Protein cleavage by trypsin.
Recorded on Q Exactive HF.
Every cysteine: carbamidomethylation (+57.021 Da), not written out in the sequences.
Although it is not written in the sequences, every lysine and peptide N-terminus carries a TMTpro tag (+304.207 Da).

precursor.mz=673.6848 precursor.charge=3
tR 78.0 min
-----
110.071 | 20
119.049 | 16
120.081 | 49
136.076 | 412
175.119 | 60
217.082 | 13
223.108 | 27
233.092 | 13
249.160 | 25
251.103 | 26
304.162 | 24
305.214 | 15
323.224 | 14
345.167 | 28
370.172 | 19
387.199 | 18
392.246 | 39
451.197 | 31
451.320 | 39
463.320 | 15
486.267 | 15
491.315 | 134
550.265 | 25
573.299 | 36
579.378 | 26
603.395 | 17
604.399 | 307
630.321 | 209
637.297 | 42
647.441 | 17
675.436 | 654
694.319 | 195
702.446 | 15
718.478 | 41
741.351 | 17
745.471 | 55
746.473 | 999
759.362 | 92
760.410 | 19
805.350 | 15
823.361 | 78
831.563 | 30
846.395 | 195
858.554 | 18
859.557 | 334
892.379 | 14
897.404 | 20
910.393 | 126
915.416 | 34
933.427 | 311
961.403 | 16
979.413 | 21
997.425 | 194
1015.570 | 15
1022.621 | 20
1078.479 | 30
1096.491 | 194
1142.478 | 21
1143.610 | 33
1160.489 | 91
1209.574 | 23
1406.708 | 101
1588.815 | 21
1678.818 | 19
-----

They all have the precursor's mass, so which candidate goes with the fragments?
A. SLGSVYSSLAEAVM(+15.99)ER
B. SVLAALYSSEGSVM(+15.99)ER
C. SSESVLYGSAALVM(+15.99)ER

Answer: B
b and y ion matches: 5 for A, 17 for B and 5 for C.

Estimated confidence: secure
Matched peaks: 175.12 y1; 304.16 y2; 451.20 y3; 550.27 y4; 637.30 y5; 694.32 y6; 823.36 y7; 910.39 y8; 997.43 y9; 1160.49 y10; 392.25 b1; 491.32 b2; 604.40 b3; 675.44 b4; 746.47 b5; 859.56 b6; 1022.62 b7; 387.20 y3-CH4SO; 486.27 y4-CH4SO; 573.30 y5-CH4SO; 630.32 y6-CH4SO; 759.36 y7-CH4SO; 805.35 y7-H2O; 846.40 y8-CH4SO; 892.38 y8-H2O; 933.43 y9-CH4SO; 979.41 y9-H2O; 1096.49 y10-CH4SO; 1142.48 y10-H2O; 1209.57 y11-CH4SO; 463.32 a2; 647.44 a4; 718.48 a5; 831.56 a6; 217.08 internal-SE; 223.11 internal-YS-CO; 233.09 internal-YS-H2O; 251.10 internal-YS; 136.08 immonium Y; 305.21 whole tag